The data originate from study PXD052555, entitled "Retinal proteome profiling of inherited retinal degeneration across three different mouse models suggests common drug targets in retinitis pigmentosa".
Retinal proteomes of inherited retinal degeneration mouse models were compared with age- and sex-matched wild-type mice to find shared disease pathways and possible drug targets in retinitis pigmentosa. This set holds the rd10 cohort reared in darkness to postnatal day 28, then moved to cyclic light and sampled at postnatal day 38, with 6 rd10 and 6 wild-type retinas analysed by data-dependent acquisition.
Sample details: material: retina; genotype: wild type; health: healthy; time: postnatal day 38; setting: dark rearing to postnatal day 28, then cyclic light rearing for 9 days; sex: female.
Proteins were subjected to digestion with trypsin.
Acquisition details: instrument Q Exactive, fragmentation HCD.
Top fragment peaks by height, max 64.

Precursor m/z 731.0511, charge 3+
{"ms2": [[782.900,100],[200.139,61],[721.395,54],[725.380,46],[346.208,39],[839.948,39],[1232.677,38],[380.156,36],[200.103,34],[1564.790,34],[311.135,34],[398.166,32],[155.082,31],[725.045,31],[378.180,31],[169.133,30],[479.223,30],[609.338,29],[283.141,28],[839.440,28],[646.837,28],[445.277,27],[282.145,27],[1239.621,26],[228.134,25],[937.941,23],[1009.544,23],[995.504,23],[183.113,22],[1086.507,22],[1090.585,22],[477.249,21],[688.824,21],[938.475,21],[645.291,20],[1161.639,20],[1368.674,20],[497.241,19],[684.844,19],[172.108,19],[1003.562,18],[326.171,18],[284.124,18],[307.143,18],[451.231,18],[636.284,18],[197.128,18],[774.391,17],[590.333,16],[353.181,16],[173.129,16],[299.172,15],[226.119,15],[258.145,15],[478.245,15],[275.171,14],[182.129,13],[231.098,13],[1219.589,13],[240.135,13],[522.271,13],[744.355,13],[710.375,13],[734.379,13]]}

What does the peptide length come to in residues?
Number of residues: 21.

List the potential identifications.
#1 QAGASVLPVETEAQEHVVAQK - high, 99%

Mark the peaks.
172.108	a2
200.103	b2
258.145	y2-NH3
275.171	y2
299.172	int VAQ
311.135	b4-NH3
326.171	int PVE
346.208	y3
398.166	b5-NH3
445.277	y4
497.241	b6-NH3
609.338	b7-H2O
684.844	y12++
725.045	prec-H2O+++
725.380	prec-NH3+++
734.379	y13++
774.391	y14-NH3++
782.900	y14++
839.440	y15++
839.948	y15++ M+1
1009.544	y9
1239.621	y11
1368.674	y12
1564.790	y14

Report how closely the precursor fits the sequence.
m/z (calc) = 731.0500; error = +1.6 ppm.

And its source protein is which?
Band 4.1-like protein 2 (Epb41l2, O70318), residues 785 to 805.